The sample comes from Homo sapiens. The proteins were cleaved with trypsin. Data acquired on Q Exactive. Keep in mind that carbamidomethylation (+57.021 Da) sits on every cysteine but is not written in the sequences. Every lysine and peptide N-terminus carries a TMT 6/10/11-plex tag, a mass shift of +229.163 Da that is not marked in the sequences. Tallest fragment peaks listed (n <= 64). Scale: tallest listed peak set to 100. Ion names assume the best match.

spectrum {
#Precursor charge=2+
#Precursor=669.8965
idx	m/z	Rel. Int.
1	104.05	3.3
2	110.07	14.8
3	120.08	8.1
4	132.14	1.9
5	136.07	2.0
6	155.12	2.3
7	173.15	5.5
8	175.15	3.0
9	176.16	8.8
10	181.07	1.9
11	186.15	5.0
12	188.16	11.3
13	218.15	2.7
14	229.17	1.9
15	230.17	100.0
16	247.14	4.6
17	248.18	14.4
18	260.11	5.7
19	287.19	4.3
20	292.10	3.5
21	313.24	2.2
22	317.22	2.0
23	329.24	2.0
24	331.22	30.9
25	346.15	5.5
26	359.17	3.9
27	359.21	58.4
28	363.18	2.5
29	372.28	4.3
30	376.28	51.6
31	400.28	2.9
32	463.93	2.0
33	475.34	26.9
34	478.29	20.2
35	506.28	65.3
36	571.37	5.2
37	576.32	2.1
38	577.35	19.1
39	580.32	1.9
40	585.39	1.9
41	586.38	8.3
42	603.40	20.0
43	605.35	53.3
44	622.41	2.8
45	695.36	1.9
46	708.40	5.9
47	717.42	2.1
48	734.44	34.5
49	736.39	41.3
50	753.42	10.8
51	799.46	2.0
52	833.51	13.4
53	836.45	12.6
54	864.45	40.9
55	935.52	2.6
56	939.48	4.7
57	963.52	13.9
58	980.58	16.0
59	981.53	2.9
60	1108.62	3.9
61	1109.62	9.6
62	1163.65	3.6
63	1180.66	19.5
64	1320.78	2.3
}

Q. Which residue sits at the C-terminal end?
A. K = lysine.

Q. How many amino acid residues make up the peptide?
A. 7 residues.

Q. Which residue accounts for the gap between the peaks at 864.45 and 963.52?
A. With a residue mass of 99.07, valine (V) matches the gap of 99.07.

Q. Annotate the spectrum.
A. 376.28 y1 +K, 475.34 y2 +V, 603.40 y3 +Q, 734.44 y4 +M, 833.51 y5 +V, 980.58 y6 +F, 359.21 b1 +E, 506.28 b2 +F, 605.35 b3 +V, 736.39 b4 +M, 864.45 b5 +Q, 963.52 b6 +V, 585.39 y3-H2O, 586.38 y3-NH3, 717.42 y4-NH3, 331.22 a1, 478.29 a2, 577.35 a3, 708.40 a4, 836.45 a5, 935.52 a6, 247.14 int. FV, 260.11 int. MQ, 359.17 int. VMQ, 104.05 imm. M, 120.08 imm. F, 230.17 intact tag

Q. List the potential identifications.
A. EFVMQVK 99%

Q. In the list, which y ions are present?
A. y1, y2, y3, y4, y5 and y6.

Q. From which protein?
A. Double-stranded RNA-binding protein Staufen homolog 1 (STAU1, O95793), residues 318 to 324 (not unique: other genes encoding it, 1).

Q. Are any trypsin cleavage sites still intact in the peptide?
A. Count: 0.